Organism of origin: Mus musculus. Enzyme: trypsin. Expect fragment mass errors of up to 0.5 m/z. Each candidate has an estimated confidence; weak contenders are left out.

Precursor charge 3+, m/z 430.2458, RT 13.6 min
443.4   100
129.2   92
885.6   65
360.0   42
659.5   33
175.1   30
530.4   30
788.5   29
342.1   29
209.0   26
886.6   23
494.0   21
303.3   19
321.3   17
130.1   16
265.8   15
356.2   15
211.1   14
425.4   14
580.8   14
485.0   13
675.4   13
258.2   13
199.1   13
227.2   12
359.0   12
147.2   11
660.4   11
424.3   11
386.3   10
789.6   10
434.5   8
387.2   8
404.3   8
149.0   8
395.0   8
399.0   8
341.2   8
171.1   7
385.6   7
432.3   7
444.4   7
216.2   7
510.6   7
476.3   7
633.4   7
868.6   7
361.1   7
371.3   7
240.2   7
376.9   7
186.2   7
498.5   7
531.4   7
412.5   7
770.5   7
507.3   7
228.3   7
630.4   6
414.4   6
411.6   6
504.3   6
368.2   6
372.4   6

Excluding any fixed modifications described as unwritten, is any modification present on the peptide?
No modification to report.

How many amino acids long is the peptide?
It contains 11 residues.

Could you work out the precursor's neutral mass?
1287.716 Da; that is (m/z − 1.00728) times 3.

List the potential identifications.
QSVSNLEKKQK (confidence 99%)

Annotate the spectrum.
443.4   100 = b8++
129.2   92 = y1-H2O
885.6   65 = none
360.0   42 = none
659.5   33 = none
175.1   30 = none
530.4   30 = none
788.5   29 = none
342.1   29 = none
209.0   26 = none
886.6   23 = none
494.0   21 = none
303.3   19 = none
321.3   17 = none
130.1   16 = none
265.8   15 = none
356.2   15 = none
211.1   14 = none
425.4   14 = none
580.8   14 = y10++
485.0   13 = none
675.4   13 = none
258.2   13 = y2-NH3
199.1   13 = b2-NH3
227.2   12 = none
359.0   12 = none
147.2   11 = y1
660.4   11 = none
424.3   11 = prec-H2O+++
386.3   10 = y3-NH3
789.6   10 = none
434.5   8 = none
387.2   8 = none
404.3   8 = none
149.0   8 = none
395.0   8 = none
399.0   8 = none
341.2   8 = none
171.1   7 = none
385.6   7 = none
432.3   7 = none
444.4   7 = none
216.2   7 = b2
510.6   7 = none
476.3   7 = none
633.4   7 = none
868.6   7 = none
361.1   7 = none
371.3   7 = none
240.2   7 = none
376.9   7 = none
186.2   7 = none
498.5   7 = none
531.4   7 = none
412.5   7 = none
770.5   7 = none
507.3   7 = none
228.3   7 = none
630.4   6 = none
414.4   6 = none
411.6   6 = none
504.3   6 = none
368.2   6 = none
372.4   6 = none

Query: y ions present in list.
y1 and y10.

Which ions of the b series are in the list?
b2 and b8.